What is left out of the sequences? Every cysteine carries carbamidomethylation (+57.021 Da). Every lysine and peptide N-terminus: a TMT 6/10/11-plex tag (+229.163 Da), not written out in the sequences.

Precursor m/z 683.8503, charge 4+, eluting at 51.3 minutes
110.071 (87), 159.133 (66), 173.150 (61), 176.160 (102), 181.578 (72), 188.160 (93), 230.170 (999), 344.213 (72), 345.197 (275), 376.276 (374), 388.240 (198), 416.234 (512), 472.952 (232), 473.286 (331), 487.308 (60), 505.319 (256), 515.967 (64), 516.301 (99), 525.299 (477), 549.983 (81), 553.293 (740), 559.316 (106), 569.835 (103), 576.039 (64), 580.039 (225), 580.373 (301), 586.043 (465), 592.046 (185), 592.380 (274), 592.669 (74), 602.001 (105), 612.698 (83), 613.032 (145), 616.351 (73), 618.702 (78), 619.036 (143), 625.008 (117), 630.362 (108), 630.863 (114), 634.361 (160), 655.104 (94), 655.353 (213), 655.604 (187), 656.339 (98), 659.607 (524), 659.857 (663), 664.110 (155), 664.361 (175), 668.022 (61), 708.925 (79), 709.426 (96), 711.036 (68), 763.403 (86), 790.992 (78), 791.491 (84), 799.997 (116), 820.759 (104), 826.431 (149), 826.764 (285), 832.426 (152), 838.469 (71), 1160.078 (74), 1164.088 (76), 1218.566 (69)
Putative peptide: NKNEKDEEQS(+79.97)EEEK
Est. probability: 90%
Precursor mass error: -0.1 ppm | Intensity explained: 27% | Bonds covered: 7 of 13 | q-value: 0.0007 | Source protein: FHA domain-containing protein, putative (PF3D7_1307800, Q8IEN7) | Species: Plasmodium falciparum | Precursor neutral mass: 2731.372 Da
Peak labels: cleaved tag = 230.170 | b1 = 344.213 | y1 = 376.276 | b6³⁺ = 472.952 | b6³⁺ iso1 = 473.286 | y2-H2O = 487.308 | y2 = 505.319 | b7³⁺ = 515.967 | b7³⁺ iso1 = 516.301 | y3-H2O = 616.351 | y3 = 634.361 | b6²⁺ = 708.925 | b6²⁺ iso1 = 709.426 | y4 = 763.403 | y5-H3PO4 = 832.426 | y8-H3PO4 = 1218.566

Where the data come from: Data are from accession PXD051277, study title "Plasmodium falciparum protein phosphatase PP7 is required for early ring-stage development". The sample originates from Plasmodium falciparum 3D7. Saponin-lysed schizont pellets, urea lysis, LysC/trypsin digestion, TMT10plex labelling and pooling, SMOAC (TiO2 then Fe-NTA) phosphopeptide enrichment, basic reversed-phase fractionation; Orbitrap Eclipse with HCD MS2 or SPS-MS3 acquisition. Digestion protease: trypsin. Mass spectrometer: Orbitrap Eclipse. Fragmentation method: HCD.